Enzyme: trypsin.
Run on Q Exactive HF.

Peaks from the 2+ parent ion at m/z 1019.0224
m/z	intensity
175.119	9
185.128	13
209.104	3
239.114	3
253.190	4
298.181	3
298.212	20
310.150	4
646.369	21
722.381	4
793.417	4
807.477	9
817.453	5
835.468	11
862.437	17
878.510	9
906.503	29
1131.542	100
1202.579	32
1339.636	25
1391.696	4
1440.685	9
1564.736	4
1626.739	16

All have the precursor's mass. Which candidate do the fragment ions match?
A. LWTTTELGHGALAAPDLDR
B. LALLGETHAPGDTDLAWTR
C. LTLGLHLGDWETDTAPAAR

Final answer: B, LALLGETHAPGDTDLAWTR. The matched b and y ions number 1 for A, 12 for B and 1 for C.

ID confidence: 0.99
Annotation:
- 175.119: y1
- 185.128: b2
- 209.104: int. HA
- 239.114: int. TH
- 298.212: b3
- 310.150: int. THA
- 646.369: y5
- 807.477: a8
- 817.453: b8-H2O
- 835.468: b8
- 862.437: y7
- 878.510: a9
- 906.503: b9
- 1131.542: y10
- 1202.579: y11
- 1339.636: y12
- 1440.685: y13
- 1626.739: y15